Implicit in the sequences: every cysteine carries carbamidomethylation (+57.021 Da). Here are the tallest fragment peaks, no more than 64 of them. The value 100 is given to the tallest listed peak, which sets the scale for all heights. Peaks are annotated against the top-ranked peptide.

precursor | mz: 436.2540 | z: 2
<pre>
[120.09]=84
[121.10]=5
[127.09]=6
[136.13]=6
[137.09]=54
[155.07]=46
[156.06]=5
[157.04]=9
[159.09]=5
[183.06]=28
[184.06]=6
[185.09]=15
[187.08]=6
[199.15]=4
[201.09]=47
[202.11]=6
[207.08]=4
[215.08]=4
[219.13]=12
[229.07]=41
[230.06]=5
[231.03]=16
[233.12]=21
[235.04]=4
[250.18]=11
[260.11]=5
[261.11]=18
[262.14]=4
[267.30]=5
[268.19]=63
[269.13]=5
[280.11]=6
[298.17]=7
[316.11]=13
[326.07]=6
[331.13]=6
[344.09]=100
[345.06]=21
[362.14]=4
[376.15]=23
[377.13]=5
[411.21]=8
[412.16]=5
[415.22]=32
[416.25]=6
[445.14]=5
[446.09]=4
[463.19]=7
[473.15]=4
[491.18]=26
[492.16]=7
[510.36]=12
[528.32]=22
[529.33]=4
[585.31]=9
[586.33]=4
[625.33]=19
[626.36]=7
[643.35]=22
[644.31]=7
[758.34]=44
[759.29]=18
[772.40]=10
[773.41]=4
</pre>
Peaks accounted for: 155.07 -> y_1, 268.19 -> y_2, 415.22 -> y_3, 528.32 -> y_4, 643.35 -> y_5, 758.34 -> y_6, 229.07 -> b_2, 344.09 -> b_3, 137.09 -> y_1-H2O, 250.18 -> y_2-H2O, 625.33 -> y_5-H2O, 326.07 -> b_3-H2O, 201.09 -> a_2, 316.11 -> a_3, 120.09 -> immonium F, 416.25 -> y_3 isotope, 529.33 -> y_4 isotope, 644.31 -> y_5 isotope, 759.29 -> y_6 isotope
Best candidate: LDDLFLK[+8.0142] - 99%
PTMs: a heavy SILAC label on K7 | Calculated monoisotopic mass: 870.4942 Da | Mass error: -0.9 ppm | Explained intensity: 62% | Source protein: Leucine-rich PPR motif-containing protein, mitochondrial (LRPPRC, P42704) | Location: 1351-1357

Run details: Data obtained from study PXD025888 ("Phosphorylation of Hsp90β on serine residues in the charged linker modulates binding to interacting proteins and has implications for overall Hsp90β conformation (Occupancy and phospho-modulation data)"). Species: Homo sapiens. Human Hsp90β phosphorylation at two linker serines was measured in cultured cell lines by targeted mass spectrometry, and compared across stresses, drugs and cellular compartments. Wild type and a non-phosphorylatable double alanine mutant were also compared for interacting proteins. Instrument = Orbitrap Fusion. Fragments were measured at unit resolution, so match them within 0.5 m/z.